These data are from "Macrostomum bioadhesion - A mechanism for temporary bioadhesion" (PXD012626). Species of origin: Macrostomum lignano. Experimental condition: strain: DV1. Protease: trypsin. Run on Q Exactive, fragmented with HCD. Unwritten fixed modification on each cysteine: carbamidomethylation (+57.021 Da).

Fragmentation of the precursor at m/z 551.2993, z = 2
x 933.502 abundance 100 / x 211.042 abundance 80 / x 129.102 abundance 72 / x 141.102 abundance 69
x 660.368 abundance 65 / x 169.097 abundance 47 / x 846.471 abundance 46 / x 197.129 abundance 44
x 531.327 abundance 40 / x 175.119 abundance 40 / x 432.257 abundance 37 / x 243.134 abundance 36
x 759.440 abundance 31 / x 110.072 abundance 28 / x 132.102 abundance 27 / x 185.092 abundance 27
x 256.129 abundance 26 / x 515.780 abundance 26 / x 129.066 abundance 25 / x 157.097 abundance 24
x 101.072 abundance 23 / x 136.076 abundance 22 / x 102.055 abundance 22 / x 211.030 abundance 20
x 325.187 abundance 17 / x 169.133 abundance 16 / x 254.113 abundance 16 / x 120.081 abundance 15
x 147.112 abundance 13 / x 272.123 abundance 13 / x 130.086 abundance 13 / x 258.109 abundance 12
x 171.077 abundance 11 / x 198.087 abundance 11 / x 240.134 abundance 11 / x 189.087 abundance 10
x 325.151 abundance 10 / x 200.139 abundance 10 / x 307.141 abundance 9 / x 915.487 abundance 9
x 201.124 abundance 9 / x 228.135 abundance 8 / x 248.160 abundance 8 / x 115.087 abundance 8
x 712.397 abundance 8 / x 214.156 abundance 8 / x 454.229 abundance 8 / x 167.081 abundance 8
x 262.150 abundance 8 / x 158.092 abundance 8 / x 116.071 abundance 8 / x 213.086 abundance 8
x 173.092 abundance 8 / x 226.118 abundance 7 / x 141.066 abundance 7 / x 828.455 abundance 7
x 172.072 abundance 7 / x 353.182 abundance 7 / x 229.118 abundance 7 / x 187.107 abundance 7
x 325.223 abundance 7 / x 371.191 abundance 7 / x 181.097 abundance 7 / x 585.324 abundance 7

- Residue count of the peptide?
  Length: 11 residues.

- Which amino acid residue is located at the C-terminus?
  Arginine [R].

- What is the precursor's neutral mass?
  1100.584 Da, which is the difference m/z − 1.00728 multiplied by 2.

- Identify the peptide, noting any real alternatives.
  APSSVEVGTVR [0.99]

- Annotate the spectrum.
  y1 at 175.119, y4 at 432.257, y5 at 531.327, y6 at 660.368, y7 at 759.440, y8 at 846.471, y9 at 933.502, y10^2+ at 515.780, b2 at 169.097, b3 at 256.129, y1-NH3 at 158.092, y8-H2O at 828.455, y9-H2O at 915.487, b4-H2O at 325.151, a2 at 141.102, a3 at 228.135, VG-CO internal at 129.102, VG internal at 157.097, PS-H2O internal at 167.081, PS internal at 185.092, SV internal at 187.107, TV internal at 201.124, VE internal at 229.118, PSS-H2O internal at 254.113, PSS internal at 272.123, PSSV internal at 371.191, imm. E at 102.055

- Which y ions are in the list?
  y1, y4, y5, y6, y7, y8, y9 and y10.